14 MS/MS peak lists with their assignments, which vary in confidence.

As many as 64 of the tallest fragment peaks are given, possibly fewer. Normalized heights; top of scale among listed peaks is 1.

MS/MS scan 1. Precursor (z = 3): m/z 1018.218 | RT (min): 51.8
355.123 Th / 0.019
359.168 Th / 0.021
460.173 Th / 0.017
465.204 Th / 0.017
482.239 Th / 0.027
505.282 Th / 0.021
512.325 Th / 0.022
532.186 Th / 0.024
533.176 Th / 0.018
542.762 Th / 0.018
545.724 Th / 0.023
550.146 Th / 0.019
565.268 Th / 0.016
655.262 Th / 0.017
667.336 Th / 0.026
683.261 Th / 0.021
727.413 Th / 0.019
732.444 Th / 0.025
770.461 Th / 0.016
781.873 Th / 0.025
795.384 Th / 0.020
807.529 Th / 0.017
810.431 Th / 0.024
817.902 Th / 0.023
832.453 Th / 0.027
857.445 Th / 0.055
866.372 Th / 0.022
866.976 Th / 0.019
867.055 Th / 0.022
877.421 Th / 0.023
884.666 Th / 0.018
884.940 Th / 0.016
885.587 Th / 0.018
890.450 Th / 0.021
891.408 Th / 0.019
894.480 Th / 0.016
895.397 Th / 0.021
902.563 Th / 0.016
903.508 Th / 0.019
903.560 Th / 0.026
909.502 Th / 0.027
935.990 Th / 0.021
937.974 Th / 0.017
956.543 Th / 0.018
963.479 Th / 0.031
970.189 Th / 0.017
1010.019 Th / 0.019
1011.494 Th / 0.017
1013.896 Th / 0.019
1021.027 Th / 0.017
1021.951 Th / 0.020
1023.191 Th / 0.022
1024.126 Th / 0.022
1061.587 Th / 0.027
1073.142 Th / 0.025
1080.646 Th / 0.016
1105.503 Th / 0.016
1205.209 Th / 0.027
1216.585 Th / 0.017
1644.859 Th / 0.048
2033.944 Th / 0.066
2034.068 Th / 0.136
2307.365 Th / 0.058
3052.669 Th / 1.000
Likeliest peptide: AGGE[+57.0215]C[+57.0215]LTFDQLALRAPLGQNTVLLRGPK
ID confidence: 0.15
Not ruled out: [+57.0215]-AGGEC[+57.0215]LTFDQLALRAPLGQNTVLLRGPK [0.15]
Too few site-determining ions to place the modification firmly.
Fragment matches for the leading candidate: b(5) = 532.19, y(14)^2 = 732.44, b(14)^2 = 795.38, y(16)^2 = 867.06, y(17)^2 = 902.56, b(17)^2 = 935.99, y(20)^2 = 1080.65, y(21) = 2307.37, parent = 3052.67

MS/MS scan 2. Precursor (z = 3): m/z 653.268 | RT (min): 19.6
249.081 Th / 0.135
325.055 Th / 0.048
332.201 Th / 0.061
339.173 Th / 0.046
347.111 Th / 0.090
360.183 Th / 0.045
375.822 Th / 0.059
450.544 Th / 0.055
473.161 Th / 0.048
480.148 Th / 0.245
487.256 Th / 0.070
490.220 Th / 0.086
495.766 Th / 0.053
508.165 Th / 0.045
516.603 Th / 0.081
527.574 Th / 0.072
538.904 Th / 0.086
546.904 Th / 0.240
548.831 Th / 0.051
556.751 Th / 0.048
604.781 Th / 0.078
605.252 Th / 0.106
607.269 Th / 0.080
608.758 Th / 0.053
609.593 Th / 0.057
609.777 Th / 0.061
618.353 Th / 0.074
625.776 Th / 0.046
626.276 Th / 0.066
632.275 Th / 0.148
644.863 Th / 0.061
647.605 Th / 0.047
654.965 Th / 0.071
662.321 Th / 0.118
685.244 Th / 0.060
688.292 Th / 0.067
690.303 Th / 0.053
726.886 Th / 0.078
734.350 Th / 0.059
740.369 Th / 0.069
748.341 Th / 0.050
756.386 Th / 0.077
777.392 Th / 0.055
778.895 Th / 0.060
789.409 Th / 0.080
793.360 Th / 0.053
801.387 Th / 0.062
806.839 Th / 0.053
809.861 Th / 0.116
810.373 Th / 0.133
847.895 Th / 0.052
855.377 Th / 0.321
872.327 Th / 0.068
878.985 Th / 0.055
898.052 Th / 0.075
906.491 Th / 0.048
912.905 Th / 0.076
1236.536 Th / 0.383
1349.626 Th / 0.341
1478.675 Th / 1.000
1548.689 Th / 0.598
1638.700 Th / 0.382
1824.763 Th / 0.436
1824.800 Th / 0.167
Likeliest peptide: VHKEC[+57.0215]C[+57.0215]HGDLLEC[+57.0215]ADD
ID confidence: 0.45
Not ruled out: none in contention
Fragment matches: y(4) = 480.15, b(10)-H2O^2 = 609.78, parent-NH3^3 = 647.61, b(14)^2 = 855.38, b(15)^2 = 912.91, b(10) = 1236.54, b(11) = 1349.63, b(12) = 1478.68, b(13) = 1638.70, b(15) = 1824.76

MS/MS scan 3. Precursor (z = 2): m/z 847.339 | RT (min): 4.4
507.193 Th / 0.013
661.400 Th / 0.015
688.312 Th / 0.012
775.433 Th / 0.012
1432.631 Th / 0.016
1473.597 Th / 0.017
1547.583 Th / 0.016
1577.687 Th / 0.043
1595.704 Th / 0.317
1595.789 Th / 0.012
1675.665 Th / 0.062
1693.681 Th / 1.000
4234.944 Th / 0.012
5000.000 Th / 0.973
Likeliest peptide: YGGNDS[+79.9663]DEDEEKKK
ID confidence: 0.85
Not ruled out: none in contention
Residues whose order the peaks leave open: Y1-G2, G3-D5, S6-D9, E10-K13
Fragment matches: b(5) = 507.19, y(5) = 661.40, y(12)-H3PO4^2 = 688.31, y(13)-H3PO4 = 1432.63, y(12) = 1473.60, b(13) = 1547.58

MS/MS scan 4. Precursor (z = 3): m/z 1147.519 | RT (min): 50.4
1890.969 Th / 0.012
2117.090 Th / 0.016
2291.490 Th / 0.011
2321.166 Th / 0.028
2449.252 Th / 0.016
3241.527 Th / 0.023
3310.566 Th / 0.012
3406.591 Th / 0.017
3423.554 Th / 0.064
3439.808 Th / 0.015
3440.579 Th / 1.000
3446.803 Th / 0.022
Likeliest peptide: unidentified

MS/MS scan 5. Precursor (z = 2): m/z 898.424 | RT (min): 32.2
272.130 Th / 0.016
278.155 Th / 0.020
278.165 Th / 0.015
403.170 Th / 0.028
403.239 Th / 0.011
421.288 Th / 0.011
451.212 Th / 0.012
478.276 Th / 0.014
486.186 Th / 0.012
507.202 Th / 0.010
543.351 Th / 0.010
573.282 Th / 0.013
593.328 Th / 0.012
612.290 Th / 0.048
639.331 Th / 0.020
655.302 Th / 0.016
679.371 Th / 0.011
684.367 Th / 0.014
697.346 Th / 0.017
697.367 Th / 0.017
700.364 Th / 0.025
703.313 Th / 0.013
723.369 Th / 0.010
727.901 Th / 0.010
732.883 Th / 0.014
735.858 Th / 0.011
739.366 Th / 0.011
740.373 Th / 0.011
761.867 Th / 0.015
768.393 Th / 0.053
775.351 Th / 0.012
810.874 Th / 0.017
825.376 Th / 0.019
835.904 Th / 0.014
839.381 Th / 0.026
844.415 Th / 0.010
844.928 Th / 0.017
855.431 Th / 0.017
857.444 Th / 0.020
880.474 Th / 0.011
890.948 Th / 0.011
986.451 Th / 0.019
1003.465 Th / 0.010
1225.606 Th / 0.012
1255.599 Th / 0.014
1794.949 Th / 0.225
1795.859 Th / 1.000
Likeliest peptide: MEAAGIHETTYNSIMK
ID confidence: 0.90
Not ruled out: none in contention
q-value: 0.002; Residues whose order the peaks leave open: M1-E2, G5-I6, H7-E8, T9-N12
Fragment matches: y(2) = 278.16, b(4) = 403.17, y(4) = 478.28, b(6) = 573.28, y(10)^2 = 612.29, y(12)^2 = 697.35, b(13)^2 = 703.31, y(13)^2 = 732.88, y(14)^2 = 768.39, b(15)^2 = 825.38, b(8) = 839.38, parent = 1795.86

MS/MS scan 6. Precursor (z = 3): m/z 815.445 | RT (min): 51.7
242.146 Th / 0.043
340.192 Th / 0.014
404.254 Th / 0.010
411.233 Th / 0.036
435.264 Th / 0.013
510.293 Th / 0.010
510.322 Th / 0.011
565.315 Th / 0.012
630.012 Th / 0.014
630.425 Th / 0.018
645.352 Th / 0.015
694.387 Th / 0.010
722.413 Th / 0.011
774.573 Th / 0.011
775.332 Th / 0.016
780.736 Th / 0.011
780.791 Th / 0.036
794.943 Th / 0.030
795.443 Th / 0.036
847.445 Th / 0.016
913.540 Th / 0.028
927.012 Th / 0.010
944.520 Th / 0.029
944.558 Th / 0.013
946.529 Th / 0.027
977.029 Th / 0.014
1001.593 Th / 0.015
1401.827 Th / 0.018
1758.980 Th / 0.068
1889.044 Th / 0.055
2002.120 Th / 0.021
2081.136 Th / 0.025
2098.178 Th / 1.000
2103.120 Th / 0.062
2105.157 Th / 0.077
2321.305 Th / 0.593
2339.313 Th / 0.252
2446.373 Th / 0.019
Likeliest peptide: QIPIEAVFQK[+57.0215]DEMIDIIGVTK
ID confidence: 0.15
Not ruled out: QIPIEAVFQKDEM[+57.0215]IDIIGVTK [0.10]; QIPIEAVFQKDE[+57.0215]MIDIIGVTK [0.05]; QIPIEAVFQKD[+57.0215]EMIDIIGVTK [0.05]
Too few site-determining ions to place the modification firmly.
Fragment matches for the leading candidate: b(2) = 242.15, y(4) = 404.25, b(4)-NH3 = 435.26, y(6) = 630.43, y(14)^2 = 847.45

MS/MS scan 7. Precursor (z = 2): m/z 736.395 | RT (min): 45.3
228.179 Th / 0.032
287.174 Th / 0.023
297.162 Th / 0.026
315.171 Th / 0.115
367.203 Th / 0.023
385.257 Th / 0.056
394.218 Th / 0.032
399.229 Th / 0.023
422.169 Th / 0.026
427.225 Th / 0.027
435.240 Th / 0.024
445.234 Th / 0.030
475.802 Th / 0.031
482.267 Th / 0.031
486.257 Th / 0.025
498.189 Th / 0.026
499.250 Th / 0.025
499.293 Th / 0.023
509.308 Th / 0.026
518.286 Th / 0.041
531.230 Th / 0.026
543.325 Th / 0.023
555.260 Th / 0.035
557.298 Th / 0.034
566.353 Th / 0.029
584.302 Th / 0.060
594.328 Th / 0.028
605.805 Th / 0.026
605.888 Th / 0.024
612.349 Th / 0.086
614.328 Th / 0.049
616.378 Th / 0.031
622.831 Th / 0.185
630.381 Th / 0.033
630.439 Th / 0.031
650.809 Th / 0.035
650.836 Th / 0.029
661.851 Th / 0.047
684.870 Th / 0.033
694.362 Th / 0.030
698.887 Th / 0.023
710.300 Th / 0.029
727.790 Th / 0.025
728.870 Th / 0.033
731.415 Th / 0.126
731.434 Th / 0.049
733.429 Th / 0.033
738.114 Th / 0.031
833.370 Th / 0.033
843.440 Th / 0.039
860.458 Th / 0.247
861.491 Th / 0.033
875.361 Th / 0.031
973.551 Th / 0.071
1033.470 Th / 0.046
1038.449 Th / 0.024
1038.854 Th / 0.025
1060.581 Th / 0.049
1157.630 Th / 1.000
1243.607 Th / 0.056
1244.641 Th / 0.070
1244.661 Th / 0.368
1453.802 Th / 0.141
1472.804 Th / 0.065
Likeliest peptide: GGLSPSIETLDNIR
ID confidence: 0.90
Not ruled out: none in contention
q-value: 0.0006; Residues whose order the peaks leave open: G1-L3, T9-R14
Fragment matches: a(4) = 287.17, b(4)-H2O = 297.16, b(4) = 315.17, b(5)-H2O = 394.22, internal PSIE = 427.23, b(6) = 499.25, b(7)-H2O = 594.33, y(5)-H2O = 612.35, y(11)-NH3^2 = 614.33, y(11)^2 = 622.83, y(13)-H2O^2 = 698.89, y(6) = 731.42, y(7)-NH3 = 843.44, y(7) = 860.46, y(8) = 973.55, y(9) = 1060.58, y(10) = 1157.63, y(11) = 1244.64

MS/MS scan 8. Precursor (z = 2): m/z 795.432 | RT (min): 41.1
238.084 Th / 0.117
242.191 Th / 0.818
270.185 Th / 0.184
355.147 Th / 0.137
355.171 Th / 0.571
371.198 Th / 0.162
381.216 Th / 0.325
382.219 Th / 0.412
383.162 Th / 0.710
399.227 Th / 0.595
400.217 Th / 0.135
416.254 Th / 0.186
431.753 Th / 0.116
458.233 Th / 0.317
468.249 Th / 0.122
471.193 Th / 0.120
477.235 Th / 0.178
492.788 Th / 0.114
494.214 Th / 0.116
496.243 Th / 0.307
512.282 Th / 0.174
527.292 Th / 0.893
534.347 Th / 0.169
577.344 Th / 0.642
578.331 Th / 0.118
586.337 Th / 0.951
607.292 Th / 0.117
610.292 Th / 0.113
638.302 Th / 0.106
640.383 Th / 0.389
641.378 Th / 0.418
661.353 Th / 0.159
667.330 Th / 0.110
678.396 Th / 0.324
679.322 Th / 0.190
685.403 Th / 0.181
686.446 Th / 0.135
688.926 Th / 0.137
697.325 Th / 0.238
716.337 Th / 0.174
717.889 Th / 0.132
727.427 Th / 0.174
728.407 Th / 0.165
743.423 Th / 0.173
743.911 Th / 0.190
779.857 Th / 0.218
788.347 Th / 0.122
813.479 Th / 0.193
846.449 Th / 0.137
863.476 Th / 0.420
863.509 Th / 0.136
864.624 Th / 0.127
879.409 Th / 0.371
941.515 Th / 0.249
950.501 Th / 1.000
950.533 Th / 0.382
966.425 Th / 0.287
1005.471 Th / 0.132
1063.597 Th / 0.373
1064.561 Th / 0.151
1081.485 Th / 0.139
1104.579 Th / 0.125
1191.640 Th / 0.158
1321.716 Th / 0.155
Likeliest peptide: [+57.0215]-VLEQLSGQTPVFSK
ID confidence: 0.75
Not ruled out: none in contention
Fragment matches: a(2) = 242.19, b(2) = 270.19, internal LEQ = 371.20, y(3) = 381.22, b(3) = 399.23, internal EQLS = 458.23, b(4) = 527.29, y(5) = 577.34, b(5) = 640.38, y(6)-NH3 = 661.35, y(6) = 678.40, y(8)-NH3 = 846.45, y(8) = 863.48, y(9) = 950.50, y(10) = 1063.60, y(11) = 1191.64

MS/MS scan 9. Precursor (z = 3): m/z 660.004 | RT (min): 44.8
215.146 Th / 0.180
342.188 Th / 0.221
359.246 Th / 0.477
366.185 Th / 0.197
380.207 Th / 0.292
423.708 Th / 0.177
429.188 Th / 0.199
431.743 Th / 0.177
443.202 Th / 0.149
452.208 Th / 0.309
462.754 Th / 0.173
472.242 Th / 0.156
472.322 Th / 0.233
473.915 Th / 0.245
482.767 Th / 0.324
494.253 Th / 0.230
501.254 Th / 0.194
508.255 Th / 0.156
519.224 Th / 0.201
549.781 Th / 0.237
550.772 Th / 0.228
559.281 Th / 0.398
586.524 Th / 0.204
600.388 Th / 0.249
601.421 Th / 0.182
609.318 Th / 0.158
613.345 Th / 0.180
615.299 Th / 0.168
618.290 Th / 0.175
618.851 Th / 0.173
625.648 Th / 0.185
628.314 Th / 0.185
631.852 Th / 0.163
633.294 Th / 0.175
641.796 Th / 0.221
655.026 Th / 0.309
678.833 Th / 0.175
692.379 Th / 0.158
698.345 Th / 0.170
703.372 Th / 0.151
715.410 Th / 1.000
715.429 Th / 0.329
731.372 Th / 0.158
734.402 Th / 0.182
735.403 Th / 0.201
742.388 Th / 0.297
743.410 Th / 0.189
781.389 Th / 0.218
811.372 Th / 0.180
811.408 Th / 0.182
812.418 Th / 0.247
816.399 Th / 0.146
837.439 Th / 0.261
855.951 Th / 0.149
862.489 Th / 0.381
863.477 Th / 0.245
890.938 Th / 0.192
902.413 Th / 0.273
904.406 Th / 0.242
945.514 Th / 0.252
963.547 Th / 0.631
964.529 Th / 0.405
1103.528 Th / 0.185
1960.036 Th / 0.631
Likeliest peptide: IEK[+57.0215]AGGEC[+57.0215]LTFDQLALR
ID confidence: 0.30
Not ruled out: [+57.0215]-IEKAGGEC[+57.0215]LTFDQLALR [0.25]; IE[+57.0215]KAGGEC[+57.0215]LTFDQLALR [0.10]
Too few site-determining ions to place the modification firmly.
Fragment matches for the leading candidate: y(3) = 359.25, y(7)^2 = 431.74, b(8)-NH3^2 = 443.20, y(4) = 472.32, b(9)^2 = 508.26, b(10)-H2O^2 = 549.78, y(5) = 600.39, b(6) = 613.35, y(6) = 715.41, y(13)-H2O^2 = 731.37, b(7) = 742.39, y(7) = 862.49, b(8) = 902.41, y(8)-H2O = 945.51, y(8) = 963.55

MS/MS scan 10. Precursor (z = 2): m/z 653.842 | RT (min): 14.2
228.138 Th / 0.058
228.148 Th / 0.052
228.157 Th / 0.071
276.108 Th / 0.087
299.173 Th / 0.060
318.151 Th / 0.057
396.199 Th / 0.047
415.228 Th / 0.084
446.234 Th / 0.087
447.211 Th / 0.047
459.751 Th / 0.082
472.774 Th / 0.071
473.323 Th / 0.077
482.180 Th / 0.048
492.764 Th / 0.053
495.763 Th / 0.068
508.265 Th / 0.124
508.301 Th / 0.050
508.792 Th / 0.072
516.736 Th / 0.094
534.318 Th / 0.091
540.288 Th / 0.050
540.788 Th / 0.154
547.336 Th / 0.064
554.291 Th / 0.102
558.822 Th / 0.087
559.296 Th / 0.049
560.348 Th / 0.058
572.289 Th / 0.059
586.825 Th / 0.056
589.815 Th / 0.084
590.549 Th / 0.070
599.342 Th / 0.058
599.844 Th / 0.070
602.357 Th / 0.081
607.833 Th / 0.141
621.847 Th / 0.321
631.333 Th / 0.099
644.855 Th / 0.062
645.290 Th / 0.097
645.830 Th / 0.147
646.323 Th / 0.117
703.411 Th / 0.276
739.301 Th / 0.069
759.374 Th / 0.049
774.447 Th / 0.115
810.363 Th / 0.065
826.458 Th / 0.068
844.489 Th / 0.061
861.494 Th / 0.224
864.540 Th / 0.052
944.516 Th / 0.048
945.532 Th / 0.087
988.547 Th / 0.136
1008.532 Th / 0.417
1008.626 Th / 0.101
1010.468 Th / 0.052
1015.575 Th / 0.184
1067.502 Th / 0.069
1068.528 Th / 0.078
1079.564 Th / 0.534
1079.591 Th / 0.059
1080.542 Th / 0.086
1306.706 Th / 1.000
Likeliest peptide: [+57.0215]-AVAM[+15.9949]SATEGLKR
ID confidence: 0.80
Not ruled out: none in contention
Fragment matches: b(2) = 228.14, b(3) = 299.17, internal VAM[+15.9949] = 318.15, y(4) = 473.32, y(9)-H2O^2 = 495.76, y(10)^2 = 540.29, y(11)^2 = 589.82, y(5) = 602.36, parent-CH4SO^2 = 621.85, parent-H2O^2 = 644.86, y(6) = 703.41, y(7) = 774.45, y(8) = 861.49, y(9)-CH4SO = 944.52, y(9) = 1008.53, y(10) = 1079.56

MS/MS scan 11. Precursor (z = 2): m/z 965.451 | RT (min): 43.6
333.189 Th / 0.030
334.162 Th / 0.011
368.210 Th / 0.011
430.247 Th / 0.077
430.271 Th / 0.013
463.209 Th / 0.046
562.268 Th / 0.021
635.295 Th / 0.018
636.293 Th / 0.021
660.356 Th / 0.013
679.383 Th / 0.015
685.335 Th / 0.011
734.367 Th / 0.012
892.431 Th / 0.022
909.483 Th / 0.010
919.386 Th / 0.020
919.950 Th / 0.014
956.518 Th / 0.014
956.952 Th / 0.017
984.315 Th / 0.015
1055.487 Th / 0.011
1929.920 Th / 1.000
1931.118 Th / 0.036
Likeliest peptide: FWEVVC[+57.0215]AEH[+57.0215]GIDPTGR
ID confidence: 0.25
Not ruled out: FWEVVC[+57.0215]AE[+57.0215]HGIDPTGR [0.10]; FWEVVC[+57.0215]AEHGID[+57.0215]PTGR [0.05]
Too few site-determining ions to place the modification firmly.
Fragment matches for the leading candidate: y(3) = 333.19, b(2) = 334.16, y(4) = 430.25, b(3) = 463.21, b(4) = 562.27, y(11)^2 = 635.30, y(13)^2 = 734.37, y(8)-NH3 = 892.43, y(8) = 909.48, parent-NH3^2 = 956.95, parent = 1929.92

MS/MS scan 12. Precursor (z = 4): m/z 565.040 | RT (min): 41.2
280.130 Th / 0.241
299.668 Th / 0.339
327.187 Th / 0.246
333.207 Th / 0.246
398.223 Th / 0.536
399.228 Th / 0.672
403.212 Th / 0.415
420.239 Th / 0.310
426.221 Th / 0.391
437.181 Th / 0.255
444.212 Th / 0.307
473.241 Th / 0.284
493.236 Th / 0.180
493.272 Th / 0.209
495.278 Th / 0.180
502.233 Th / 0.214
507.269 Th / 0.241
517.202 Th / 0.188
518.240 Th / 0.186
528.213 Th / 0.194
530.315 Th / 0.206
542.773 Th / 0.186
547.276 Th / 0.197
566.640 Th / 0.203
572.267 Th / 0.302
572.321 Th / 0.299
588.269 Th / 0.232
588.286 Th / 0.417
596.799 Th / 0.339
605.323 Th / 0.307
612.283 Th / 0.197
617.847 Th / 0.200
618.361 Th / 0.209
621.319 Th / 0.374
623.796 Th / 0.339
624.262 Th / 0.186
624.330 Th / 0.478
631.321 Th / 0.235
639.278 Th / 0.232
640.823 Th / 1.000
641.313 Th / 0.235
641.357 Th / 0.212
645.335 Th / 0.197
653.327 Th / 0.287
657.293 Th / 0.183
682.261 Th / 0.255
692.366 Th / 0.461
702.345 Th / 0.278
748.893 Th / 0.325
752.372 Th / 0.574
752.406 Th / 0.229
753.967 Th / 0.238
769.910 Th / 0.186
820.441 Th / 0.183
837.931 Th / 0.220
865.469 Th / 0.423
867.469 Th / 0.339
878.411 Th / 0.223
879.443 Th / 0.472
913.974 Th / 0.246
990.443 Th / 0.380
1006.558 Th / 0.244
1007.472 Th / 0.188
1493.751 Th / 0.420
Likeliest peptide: LFHPEQLISGKEDAANNFAR
ID confidence: 0.90
Not ruled out: none in contention
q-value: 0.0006; Residues whose order the peaks leave open: L1-H3, I8-S9, G10-K11, D13-A14, N17-R20
Fragment matches: b(3) = 398.22, internal KEDA = 444.21, b(4) = 495.28, y(4) = 507.27, y(11)-NH3^2 = 588.27, y(16)^3 = 588.29, y(11)^2 = 596.80, y(5) = 621.32, b(5) = 624.33, y(6) = 692.37, b(6) = 752.37, b(7) = 865.47, y(8) = 878.41, y(9)-NH3 = 990.44, y(9) = 1007.47

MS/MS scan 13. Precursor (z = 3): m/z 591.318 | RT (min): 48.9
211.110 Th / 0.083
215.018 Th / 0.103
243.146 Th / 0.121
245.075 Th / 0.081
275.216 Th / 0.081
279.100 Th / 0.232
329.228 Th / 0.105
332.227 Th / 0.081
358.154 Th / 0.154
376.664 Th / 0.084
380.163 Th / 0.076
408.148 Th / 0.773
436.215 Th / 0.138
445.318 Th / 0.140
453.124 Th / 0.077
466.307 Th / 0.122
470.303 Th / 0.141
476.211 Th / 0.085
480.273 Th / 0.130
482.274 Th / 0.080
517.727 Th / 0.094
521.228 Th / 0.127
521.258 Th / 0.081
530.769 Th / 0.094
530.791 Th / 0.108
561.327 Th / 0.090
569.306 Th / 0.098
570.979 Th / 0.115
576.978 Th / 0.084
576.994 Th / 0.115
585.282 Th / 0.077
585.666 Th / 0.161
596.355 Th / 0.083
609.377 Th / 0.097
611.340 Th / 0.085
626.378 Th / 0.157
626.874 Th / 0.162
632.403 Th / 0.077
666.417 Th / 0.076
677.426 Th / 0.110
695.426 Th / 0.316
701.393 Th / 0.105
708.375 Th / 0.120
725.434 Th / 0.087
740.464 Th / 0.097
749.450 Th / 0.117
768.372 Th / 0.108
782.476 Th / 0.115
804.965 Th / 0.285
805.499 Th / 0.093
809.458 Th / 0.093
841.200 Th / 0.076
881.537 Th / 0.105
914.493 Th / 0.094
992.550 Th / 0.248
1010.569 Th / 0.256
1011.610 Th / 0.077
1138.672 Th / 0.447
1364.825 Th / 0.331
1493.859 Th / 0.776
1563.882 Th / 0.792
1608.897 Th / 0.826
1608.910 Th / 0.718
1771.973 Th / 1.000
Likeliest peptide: YDEIIKEVSSYLK[+57.0215]K
ID confidence: 0.65
Not ruled out: YDEIIKEVSSYLKK[+57.0215] [0.05]
Too few site-determining ions to place the modification firmly.
Fragment matches for the leading candidate: b(2) = 279.10, y(2) = 332.23, b(3) = 408.15, y(3) = 445.32, internal IKEV = 470.30, b(4) = 521.23, b(9)-NH3^2 = 530.77, y(9)-NH3^2 = 561.33, y(10)^2 = 626.38, y(10)^2 M+1 = 626.87, y(5) = 695.43, y(13)^2 = 804.97, y(8)-H2O = 992.55, y(8) = 1010.57, y(9) = 1138.67, y(11) = 1364.83, y(12) = 1493.86, y(13) = 1608.90, parent = 1771.97

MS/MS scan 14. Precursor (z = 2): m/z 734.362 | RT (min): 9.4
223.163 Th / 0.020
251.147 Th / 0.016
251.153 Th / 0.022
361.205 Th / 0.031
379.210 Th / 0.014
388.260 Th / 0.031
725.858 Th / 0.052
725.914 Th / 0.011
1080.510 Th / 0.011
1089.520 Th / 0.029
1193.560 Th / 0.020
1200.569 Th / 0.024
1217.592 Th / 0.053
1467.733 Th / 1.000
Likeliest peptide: HIQGGQC[+57.0215]GNQIGAK
ID confidence: 0.90
Not ruled out: none in contention
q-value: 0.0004; Residues whose order the peaks leave open: H1-I2, G4-Q10, G12-K14
Fragment matches: b(2) = 251.15, b(3)-H2O = 361.21, b(3) = 379.21, y(4) = 388.26, parent-NH3^2 = 725.86, y(11) = 1089.52, b(11) = 1193.56, y(12)-NH3 = 1200.57, y(12) = 1217.59, parent = 1467.73

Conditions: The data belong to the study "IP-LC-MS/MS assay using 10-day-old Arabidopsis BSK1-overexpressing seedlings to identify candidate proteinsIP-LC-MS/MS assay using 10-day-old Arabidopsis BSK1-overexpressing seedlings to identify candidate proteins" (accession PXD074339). Sampled organism(s): Arabidopsis thaliana. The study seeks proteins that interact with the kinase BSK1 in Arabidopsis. Conditions of this sample: material: seedlings; time: 10 days; extract: anti-GFP immunoprecipitation. The digesting enzyme was trypsin. Fragment spectra were generated by CID and measured on timsTOF Pro.